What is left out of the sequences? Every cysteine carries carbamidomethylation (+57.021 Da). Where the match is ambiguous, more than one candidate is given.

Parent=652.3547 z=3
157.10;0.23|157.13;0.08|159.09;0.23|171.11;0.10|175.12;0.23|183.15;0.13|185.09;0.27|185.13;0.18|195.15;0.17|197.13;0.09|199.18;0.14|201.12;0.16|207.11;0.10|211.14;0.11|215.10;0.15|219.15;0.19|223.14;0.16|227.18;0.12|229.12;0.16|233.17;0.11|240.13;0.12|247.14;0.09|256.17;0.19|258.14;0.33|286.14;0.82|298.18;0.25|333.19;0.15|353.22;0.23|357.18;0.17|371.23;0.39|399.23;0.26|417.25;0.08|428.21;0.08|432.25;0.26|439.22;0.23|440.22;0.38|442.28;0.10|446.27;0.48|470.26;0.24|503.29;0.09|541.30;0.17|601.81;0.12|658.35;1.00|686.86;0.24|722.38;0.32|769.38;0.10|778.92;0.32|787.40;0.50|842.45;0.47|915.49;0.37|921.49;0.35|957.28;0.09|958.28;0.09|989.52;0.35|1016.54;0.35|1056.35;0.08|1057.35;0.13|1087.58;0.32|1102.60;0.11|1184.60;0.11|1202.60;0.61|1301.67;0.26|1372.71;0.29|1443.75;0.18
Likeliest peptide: IN(+0.98)GILAAVDATKEPDLASR (99%)
Mods: deamidation on N2; Molecular formula: C84H143N23O30; Error: +2.6 ppm; Bond coverage: 16 of 18; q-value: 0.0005; Precursor neutral mass: 1954.042 Da; Residues the ladder does not order: P14-D15, A17-S18
Marked peaks: LA-CO internal = 157.13 | GI internal = 171.11 | y_1 = 175.12 | LA internal = 185.13 | IL-CO internal = 199.18 | a_2 = 201.12 | VD internal = 215.10 | IL internal = 227.18 | b_2 = 229.12 | LAA internal = 256.17 | a_3 = 258.14 | b_3 = 286.14 | y_3 = 333.19 | AAVD internal = 357.18 | a_4 = 371.23 | b_4 = 399.23 | y_4 = 446.27 | y_11 2+ = 601.81 | y_6 = 658.35 | y_13 2+ = 686.86 | y_14 2+ = 722.38 | y_7-H2O = 769.38 | y_15 2+ = 778.92 | y_7 = 787.40 | y_8 = 915.49 | y_18 2+ = 921.49 | y_9 = 1016.54 | y_10 = 1087.58 | y_11-H2O = 1184.60 | y_11 = 1202.60 | y_12 = 1301.67 | y_13 = 1372.71 | y_14 = 1443.75

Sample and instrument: The sample was obtained from Bombyx mori. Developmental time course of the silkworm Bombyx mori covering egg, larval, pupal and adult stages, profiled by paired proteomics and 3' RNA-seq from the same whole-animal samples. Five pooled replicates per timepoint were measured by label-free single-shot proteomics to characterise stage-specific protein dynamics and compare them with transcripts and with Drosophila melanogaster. The sample: material: whole animal; time: egg, freshly laid (white); stage: egg. The digesting enzyme was trypsin. The measurements used Orbitrap Exploris 480 as the mass spectrometer and HCD for fragmentation.